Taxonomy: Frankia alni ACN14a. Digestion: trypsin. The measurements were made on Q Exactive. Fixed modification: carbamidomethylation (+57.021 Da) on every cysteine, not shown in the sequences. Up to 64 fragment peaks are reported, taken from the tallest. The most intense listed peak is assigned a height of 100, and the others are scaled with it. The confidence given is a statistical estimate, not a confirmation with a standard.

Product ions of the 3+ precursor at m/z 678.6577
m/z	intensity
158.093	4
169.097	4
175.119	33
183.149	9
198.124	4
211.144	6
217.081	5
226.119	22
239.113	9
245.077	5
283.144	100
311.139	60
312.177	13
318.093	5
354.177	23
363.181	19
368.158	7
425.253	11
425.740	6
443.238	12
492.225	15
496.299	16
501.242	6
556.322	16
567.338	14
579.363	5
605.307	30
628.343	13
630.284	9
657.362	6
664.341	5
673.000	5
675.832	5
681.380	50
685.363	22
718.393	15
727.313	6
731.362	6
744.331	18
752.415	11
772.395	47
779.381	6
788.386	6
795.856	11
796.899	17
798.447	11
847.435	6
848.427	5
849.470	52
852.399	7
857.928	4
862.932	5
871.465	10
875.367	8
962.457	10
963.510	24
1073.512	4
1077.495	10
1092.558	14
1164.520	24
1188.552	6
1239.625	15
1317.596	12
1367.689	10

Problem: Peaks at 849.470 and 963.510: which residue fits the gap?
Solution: The step is 114.040; asparagine (N) has residue mass 114.043 and matches it.

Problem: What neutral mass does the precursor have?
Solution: Evaluating 3 × (m/z − 1.00728) gives 2032.951 Da.

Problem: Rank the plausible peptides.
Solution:
1. YFMPQQFENPANAAIHR (99%)

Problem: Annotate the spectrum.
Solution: y1-NH3 (158.093); int(PA) (169.097); y1 (175.119); int(PQ-CO) (198.124); int(PQ) (226.119); a2 (283.144); b2 (311.139); y2 (312.177); int(PQQ) (354.177); y4 (496.299); int(PQQF) (501.242); y5 (567.338); int(PQQFE) (630.284); y12-NH3++ (675.832); y6 (681.380); int(PQQFEN) (744.331); y7 (752.415); y14-NH3++ (788.386); y14++ (796.899); y8 (849.470); y9 (963.510); y10 (1092.558); y11 (1239.625); y12 (1367.689)

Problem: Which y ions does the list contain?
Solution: y1, y2, y4, y5, y6, y7, y8, y9, y10, y11, y12 and y14.

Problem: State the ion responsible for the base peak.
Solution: For m/z 283.144, the assignment is a2: the first 2 residues (YF), charge 1+, minus CO.

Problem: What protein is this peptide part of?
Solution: Cysteine synthase (cysK, Q0RKG4), residues 139 to 155.